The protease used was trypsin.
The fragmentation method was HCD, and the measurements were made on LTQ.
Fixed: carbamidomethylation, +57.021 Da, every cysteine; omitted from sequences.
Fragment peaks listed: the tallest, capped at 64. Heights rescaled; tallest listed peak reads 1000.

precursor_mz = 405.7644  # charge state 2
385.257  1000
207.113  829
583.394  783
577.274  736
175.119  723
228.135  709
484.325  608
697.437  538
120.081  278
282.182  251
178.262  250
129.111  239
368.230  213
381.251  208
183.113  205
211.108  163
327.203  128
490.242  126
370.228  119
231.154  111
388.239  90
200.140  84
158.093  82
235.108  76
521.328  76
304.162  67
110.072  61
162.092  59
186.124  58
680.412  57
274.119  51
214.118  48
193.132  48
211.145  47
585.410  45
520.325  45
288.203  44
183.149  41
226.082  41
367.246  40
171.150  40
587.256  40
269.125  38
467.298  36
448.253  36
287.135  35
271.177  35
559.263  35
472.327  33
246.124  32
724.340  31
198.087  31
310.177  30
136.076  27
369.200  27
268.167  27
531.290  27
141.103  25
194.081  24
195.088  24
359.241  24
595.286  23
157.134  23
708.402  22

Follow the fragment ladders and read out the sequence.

Precursor (2+) at m/z 405.7644: neutral mass 809.514 Da.

y series, read from the C-terminus, starting from water plus a proton (19.018):
y1 175.119: +156.101 = R
y2 288.203: +113.084 = L/I
y3 385.257: +97.054 = P
y4 484.325: +99.068 = V
y5 583.394: +99.069 = V
y6 697.437: +114.043 = N
From the final y ion to the full peptide (MH+): 113.08 = L/I

b series, read from the N-terminus, starting from a proton (1.007):
b2 228.135: +227.128 = tentatively A + R, or L/I + N, or Q + V, order unknown
b3 327.203: +99.068 = V

Record: peptide LNVVPLR, matched; mass 809.512 Da, calculated. The masses do not tell L from I, so that choice is not read from the ladders.

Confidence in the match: 99%
Peak annotations:
* 175.119 = y1
* 288.203 = y2
* 385.257 = y3
* 484.325 = y4
* 583.394 = y5
* 697.437 = y6
* 228.135 = b2
* 327.203 = b3
* 158.093 = y1-NH3
* 271.177 = y2-NH3
* 367.246 = y3-H2O
* 368.230 = y3-NH3
* 467.298 = y4-NH3
* 680.412 = y6-NH3
* 211.108 = b2-NH3
* 310.177 = b3-NH3
* 200.140 = a2
* 183.149 = PL-CO internal
* 186.124 = NV-CO internal
* 211.145 = PL internal
* 214.118 = NV internal